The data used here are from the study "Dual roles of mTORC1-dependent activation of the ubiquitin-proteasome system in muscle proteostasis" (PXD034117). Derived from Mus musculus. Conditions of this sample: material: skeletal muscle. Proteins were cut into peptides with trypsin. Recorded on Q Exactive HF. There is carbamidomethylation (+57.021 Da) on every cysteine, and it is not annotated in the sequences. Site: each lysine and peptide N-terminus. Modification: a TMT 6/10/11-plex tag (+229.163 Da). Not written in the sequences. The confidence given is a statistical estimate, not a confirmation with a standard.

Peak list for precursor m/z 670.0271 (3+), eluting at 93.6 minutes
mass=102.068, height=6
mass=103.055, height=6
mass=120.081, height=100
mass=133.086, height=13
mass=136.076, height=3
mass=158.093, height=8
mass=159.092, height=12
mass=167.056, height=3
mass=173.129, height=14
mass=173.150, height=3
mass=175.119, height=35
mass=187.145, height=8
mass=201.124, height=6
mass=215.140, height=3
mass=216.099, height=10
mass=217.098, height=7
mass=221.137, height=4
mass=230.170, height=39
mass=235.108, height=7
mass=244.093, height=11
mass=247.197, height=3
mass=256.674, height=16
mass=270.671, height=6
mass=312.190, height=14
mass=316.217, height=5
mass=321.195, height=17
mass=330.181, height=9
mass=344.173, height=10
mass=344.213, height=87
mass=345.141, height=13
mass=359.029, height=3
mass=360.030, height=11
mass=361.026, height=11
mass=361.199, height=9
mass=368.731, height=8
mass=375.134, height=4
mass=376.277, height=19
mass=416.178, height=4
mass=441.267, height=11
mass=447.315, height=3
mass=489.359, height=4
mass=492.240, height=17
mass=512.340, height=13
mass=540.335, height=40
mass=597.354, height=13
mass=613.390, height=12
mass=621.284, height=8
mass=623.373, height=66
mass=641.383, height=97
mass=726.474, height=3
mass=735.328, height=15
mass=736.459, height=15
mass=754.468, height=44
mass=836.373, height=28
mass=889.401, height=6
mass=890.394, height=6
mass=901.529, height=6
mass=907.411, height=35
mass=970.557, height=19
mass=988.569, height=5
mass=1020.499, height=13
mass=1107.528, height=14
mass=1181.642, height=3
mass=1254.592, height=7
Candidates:
#1 NPVTIFSLATNEMWR (almost certain)
Mods: only the fixed ones | Intensity explained: 82% | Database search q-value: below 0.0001 | Taxon: Mus musculus | Precursor neutral mass: 2007.059 Da
Ion assignments:
120.08  F immonium
641.38  b4
344.21  b1
623.37  b4-H2O
754.47  b5
540.34  b3
230.17  whole tag
907.41  y7
175.12  y1
836.37  y6
970.56  b7-H2O
492.24  y3
736.46  b5-H2O
735.33  y5
1107.53  y9
173.13  internal-VT-CO
345.14  internal-TNE
1020.50  y8
512.34  a3
613.39  a4
159.09  W immonium
244.09  internal-NE
441.27  b2
344.17  y2-NH3
216.10  internal-TN
361.20  y2
621.28  y4
187.15  internal-TI-CO
158.09  y1-NH3
217.10  internal-FS-H2O
1254.59  y10
235.11  internal-FS
889.40  y7-H2O
901.53  b6
201.12  internal-VT
988.57  b7
316.22  a1
375.13  internal-NEM
416.18  internal-ATNE
726.47  a5
215.14  internal-TI